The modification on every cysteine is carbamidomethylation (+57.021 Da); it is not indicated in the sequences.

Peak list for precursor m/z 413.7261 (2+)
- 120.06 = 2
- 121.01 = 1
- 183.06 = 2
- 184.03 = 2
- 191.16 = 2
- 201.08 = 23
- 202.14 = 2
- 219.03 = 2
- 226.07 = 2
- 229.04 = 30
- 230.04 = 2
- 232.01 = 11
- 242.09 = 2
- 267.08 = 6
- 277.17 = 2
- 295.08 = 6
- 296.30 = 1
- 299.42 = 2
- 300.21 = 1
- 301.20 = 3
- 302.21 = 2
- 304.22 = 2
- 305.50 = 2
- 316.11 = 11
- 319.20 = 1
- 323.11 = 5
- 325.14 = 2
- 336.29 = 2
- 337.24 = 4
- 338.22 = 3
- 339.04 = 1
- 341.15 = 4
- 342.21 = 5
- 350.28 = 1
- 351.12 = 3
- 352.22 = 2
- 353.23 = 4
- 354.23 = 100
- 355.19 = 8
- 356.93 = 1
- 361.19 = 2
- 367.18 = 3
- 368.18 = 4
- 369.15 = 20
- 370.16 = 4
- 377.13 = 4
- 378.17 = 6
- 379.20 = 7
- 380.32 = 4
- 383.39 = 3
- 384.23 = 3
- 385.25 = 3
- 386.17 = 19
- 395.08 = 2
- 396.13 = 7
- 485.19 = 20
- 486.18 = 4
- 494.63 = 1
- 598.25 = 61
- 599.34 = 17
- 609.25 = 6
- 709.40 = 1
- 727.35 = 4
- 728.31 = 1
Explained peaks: 369.15 = y3 | 727.35 = y6 | 201.08 = b2 | 351.12 = y3-H2O | 609.25 = y5-NH3 | 370.16 = y3 isotope | 728.31 = y6 isotope
Hits:
* VTEQPPR (prob. 0.90)
Molecular formula: C35H59N11O12; Monoisotopic mass: 825.4345 Da; Precursor error: +3.8 ppm; Intensity explained: 13%; Cleavages seen: 3 of 6; Source protein: UDP-glucose:glycoprotein glucosyltransferase 2 (UGGT2, Q9NYU1); Protein positions: 1100-1106; Taxon: Homo sapiens; Neutral mass: 825.438 Da; Stretches of unproven order: E3-Q4, P5-R7

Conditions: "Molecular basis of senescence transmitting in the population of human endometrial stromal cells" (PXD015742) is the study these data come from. Taxon: Homo sapiens. Conditions of this sample: strain: endometrial stromal cells from menstrual blood; material: conditioned medium (secretome); treatment: untreated (young control); medium: serum-free DMEM/F12, 16 h conditioning. The digesting enzyme was trypsin. The experiment used LTQ Orbitrap Velos as its mass spectrometer. Fragment m/z values are accurate only to about 0.5.